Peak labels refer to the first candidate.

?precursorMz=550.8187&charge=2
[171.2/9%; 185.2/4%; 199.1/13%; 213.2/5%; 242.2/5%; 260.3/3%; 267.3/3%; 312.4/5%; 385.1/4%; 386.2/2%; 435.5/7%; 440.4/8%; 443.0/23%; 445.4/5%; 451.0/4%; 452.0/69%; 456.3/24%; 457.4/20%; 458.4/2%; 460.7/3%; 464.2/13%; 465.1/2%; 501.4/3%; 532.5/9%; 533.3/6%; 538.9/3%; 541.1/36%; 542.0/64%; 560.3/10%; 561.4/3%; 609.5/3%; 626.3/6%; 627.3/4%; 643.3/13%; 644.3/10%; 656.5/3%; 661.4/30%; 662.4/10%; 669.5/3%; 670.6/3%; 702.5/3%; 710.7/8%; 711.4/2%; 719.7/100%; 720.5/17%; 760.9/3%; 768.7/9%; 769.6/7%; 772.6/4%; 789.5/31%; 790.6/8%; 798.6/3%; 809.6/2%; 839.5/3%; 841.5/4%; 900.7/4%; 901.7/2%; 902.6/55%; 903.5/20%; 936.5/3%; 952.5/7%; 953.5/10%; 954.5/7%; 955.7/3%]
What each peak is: 260.3: y2+ +LK, 445.4: y4+ +GQ, 560.3: y5+ +D, 661.4: y6+ +T, 789.5: y7+ +Q, 902.6: y8+ +I, 452.0: y8++, 501.4: y9++ +V, 199.1: b2+ +VV, 312.4: b3+ +I, 440.4: b4+ +Q, 656.5: b6+ +TD, 841.5: b8+ +GQ, 954.5: b9+ +L, 242.2: y2-H2O+, 643.3: y6-H2O+, 443.0: y8-H2O++, 936.5: b9-H2O+, 171.2: a2+, 542.0: precursor-H2O++, 561.4: y5+ isotope, 662.4: y6+ isotope, 790.6: y7+ isotope, 903.5: y8+ isotope, 955.7: b9+ isotope
Top hit: VVIQTDGQLK
Conf.: firm
Alternatives: none found
Calculated mass: 1099.6237 Da
Error: -0.8 ppm
Share of listed intensity explained: 53%
Bonds covered: 8 of 9
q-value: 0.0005
Stretches of unproven order: G7-Q8

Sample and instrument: Organisms in this study: Bathymodiolus thermophilus and Bathymodiolus azoricus. Sample details: material: gill tissue. The protein sample was treated with trypsin for digestion. The fragment scans are low resolution (about ±0.5 m/z).